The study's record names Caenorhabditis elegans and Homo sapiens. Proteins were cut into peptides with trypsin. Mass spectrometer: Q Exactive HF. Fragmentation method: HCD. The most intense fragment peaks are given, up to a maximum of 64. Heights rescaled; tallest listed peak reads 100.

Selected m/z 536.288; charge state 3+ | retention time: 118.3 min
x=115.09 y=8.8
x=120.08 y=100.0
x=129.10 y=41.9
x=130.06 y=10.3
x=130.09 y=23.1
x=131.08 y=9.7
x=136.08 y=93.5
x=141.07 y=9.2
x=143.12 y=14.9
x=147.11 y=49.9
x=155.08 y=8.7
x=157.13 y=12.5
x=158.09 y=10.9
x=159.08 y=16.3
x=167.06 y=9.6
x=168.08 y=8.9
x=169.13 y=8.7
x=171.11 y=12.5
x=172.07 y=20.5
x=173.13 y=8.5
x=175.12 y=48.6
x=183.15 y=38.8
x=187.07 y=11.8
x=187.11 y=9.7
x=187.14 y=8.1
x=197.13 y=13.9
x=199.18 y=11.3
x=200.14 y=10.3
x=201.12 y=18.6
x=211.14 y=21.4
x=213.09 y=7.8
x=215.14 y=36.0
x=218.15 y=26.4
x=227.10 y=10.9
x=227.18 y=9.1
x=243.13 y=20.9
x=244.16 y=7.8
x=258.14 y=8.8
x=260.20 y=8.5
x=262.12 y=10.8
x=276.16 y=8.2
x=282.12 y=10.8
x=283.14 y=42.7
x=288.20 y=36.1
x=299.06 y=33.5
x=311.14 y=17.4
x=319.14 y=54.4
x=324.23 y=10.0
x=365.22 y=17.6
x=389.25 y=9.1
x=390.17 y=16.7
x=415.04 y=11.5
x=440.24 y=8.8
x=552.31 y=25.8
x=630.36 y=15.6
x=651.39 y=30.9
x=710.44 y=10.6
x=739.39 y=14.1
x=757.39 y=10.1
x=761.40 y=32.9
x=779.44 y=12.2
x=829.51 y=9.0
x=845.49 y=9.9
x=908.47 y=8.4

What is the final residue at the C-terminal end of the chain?
Arginine (R)

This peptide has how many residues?
It has 14 residues.

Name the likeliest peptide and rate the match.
{"ADLESAQLQVYTLR": 0.99}

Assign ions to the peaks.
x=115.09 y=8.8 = ?
x=120.08 y=100.0 = ?
x=129.10 y=41.9 = ?
x=130.06 y=10.3 = ?
x=130.09 y=23.1 = ?
x=131.08 y=9.7 = ?
x=136.08 y=93.5 = imm. Y
x=141.07 y=9.2 = ?
x=143.12 y=14.9 = ?
x=147.11 y=49.9 = ?
x=155.08 y=8.7 = ?
x=157.13 y=12.5 = ?
x=158.09 y=10.9 = y1-NH3
x=159.08 y=16.3 = a2
x=167.06 y=9.6 = ?
x=168.08 y=8.9 = ?
x=169.13 y=8.7 = ?
x=171.11 y=12.5 = ?
x=172.07 y=20.5 = ?
x=173.13 y=8.5 = ?
x=175.12 y=48.6 = y1
x=183.15 y=38.8 = ?
x=187.07 y=11.8 = b2
x=187.11 y=9.7 = ?
x=187.14 y=8.1 = ?
x=197.13 y=13.9 = ?
x=199.18 y=11.3 = ?
x=200.14 y=10.3 = ?
x=201.12 y=18.6 = ?
x=211.14 y=21.4 = ?
x=213.09 y=7.8 = ?
x=215.14 y=36.0 = ?
x=218.15 y=26.4 = ?
x=227.10 y=10.9 = ?
x=227.18 y=9.1 = ?
x=243.13 y=20.9 = ?
x=244.16 y=7.8 = ?
x=258.14 y=8.8 = ?
x=260.20 y=8.5 = ?
x=262.12 y=10.8 = ?
x=276.16 y=8.2 = ?
x=282.12 y=10.8 = ?
x=283.14 y=42.7 = ?
x=288.20 y=36.1 = y2
x=299.06 y=33.5 = ?
x=311.14 y=17.4 = ?
x=319.14 y=54.4 = ?
x=324.23 y=10.0 = ?
x=365.22 y=17.6 = ?
x=389.25 y=9.1 = y3
x=390.17 y=16.7 = ?
x=415.04 y=11.5 = ?
x=440.24 y=8.8 = ?
x=552.31 y=25.8 = y4
x=630.36 y=15.6 = ?
x=651.39 y=30.9 = y5
x=710.44 y=10.6 = ?
x=739.39 y=14.1 = ?
x=757.39 y=10.1 = ?
x=761.40 y=32.9 = ?
x=779.44 y=12.2 = y6
x=829.51 y=9.0 = ?
x=845.49 y=9.9 = ?
x=908.47 y=8.4 = ?

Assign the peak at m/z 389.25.
Ion: y3. m/z: 389.25. Corresponds to the last 3 residues (TLR), charge 1+.

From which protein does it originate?
Golgin-84 (golg-5, P90970, Caenorhabditis elegans), residues 302 to 315.